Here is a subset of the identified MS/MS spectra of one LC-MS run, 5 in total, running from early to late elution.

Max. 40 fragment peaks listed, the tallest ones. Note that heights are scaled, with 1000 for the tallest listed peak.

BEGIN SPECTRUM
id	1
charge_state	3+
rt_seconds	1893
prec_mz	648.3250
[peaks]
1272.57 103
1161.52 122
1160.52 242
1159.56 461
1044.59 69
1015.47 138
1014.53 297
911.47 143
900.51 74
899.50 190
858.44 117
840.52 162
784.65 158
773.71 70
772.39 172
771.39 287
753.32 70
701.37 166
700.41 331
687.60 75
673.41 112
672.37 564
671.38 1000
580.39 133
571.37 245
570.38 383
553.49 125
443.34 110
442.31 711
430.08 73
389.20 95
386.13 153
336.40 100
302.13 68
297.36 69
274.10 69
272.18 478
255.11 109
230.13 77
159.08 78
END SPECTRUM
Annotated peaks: 671.38: y6, 442.31: y4, 672.37: y6 M+1, 272.18: y2, 1159.56: b12, 570.38: y5, 700.41: y14²⁺ or b7, 1014.53: y9, 771.39: b8, 1160.52: b12 M+1, 899.50: y8, 772.39: b8 M+1, 784.65: y7, 386.13: b3 or b8²⁺, 911.47: b10-H2O, 1015.47: y9 M+1, 580.39: b12²⁺, 858.44: b9, 443.34: y4 M+1, 255.11: y2-NH3, 1272.57: b13, 336.40: y6²⁺, 687.60: b14²⁺, 900.51: y8 M+1, 430.08: b9²⁺, 753.32: b8-H2O, 1044.59: b11
What it could be:
#1 TFHTGGVASADDITQGLPR | confident

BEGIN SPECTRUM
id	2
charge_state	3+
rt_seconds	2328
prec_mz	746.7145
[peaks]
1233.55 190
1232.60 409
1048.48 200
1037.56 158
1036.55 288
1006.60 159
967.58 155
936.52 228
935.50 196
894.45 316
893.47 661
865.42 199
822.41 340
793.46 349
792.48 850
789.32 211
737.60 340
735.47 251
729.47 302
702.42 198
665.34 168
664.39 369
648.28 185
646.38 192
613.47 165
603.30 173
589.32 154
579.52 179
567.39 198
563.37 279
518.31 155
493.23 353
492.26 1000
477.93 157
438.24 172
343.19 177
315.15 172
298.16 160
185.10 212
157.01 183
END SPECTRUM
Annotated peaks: 492.26: y4, 792.48: y8, 893.47: y9, 1232.60: b12, 664.39: y6, 493.23: y4 M+1, 793.46: y8 M+1, 894.45: y9 M+1, 563.37: y5, 735.47: y7, 185.10: b2, 789.32: b8, 865.42: b18-H2O²⁺ or b18-NH3²⁺, 646.38: y6-H2O, 1233.55: b12 M+1, 438.24: b5-H2O, 665.34: y6 M+1, 298.16: b3, 1006.60: y10
What it could be:
#1 ALIGTDAFQEADITGATAPFTK | fairly confident

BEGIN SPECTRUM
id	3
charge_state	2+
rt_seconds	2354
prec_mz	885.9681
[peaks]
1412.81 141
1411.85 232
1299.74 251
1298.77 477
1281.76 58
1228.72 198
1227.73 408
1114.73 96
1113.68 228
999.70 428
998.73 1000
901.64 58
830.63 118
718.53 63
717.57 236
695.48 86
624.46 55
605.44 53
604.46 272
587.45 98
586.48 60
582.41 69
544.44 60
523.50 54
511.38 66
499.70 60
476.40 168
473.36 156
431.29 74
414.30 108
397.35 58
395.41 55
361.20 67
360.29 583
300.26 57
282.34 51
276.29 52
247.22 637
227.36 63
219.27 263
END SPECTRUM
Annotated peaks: 998.73: y9, 247.22: b2, 360.29: b3, 1298.77: y12, 999.70: y9 M+1, 1227.73: y11, 604.46: y5, 219.27: a2, 1299.74: y12 M+1, 717.57: y6, 1411.85: y13, 1113.68: y10, 1228.72: y11 M+1, 476.40: y4, 473.36: b4, 1412.81: y13 M+1, 830.63: y7, 587.45: y5-NH3, 1114.73: y10 M+1, 361.20: b3 M+1, 718.53: y6 M+1, 544.44: b5, 586.48: y5-H2O, 1281.76: y12-NH3, 901.64: y8, 605.44: y5 M+1, 276.29: y2
What it could be:
#1 DMILANDPALIQSIEK | confident

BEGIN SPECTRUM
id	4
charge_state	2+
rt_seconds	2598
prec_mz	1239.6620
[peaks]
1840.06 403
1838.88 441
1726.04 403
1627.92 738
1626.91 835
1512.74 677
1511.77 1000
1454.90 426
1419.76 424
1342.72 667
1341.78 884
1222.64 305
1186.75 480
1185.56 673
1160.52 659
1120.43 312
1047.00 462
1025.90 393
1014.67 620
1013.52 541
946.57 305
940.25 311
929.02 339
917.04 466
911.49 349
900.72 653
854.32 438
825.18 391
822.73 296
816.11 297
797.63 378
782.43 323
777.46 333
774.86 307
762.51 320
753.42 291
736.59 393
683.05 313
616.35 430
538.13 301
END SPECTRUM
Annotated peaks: 1511.77: y15, 1341.78: y13, 1626.91: y16, 1627.92: y16 M+1, 1512.74: y15 M+1, 1185.56: y11, 1342.72: y13 M+1, 900.72: y8, 1013.52: y9, 1186.75: y11 M+1, 1838.88: y18, 616.35: y5, 1454.90: y14, 1726.04: y17, 1840.06: y18 M+1, 753.42: b7
What it could be:
#1 TQAEPILVDGLGVGDIGNIVLNDR | fairly confident

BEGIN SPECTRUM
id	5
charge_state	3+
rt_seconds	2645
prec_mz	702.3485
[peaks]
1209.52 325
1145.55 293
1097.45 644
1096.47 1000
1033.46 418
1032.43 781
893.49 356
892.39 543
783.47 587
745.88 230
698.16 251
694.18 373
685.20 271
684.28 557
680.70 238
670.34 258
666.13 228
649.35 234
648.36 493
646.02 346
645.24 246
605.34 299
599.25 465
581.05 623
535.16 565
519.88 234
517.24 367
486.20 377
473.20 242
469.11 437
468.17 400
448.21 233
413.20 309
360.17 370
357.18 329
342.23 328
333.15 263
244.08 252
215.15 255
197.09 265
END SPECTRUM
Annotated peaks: 1096.47: y10, 1097.45: y10 M+1, 783.47: b7, 535.16: y5, 892.39: y8, 648.36: y6, 599.25: b5, 468.17: b4-H2O, 486.20: b4, 893.49: y8 M+1, 1209.52: y11, 605.34: y11²⁺, 333.15: y3, 215.15: a2, 244.08: y2-H2O, 649.35: y6 M+1, 448.21: y4
What it could be:
#1 ELQDIIAILGM[+15.9949]DELSDADK | confident

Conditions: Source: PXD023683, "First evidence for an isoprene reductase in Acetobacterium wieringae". Sample conditions: organism: enrichment culture (Acetobacterium wieringae and Comamonas sp.); material: cells; medium: H2/bicarbonate minimal medium; treatment: no isoprene; time: 10 days. The peptides come from proteins digested with trypsin. The mass spectrometer used was Orbitrap Fusion Lumos, with HCD as the fragmentation method. The fragment scans are low resolution (about ±0.5 m/z).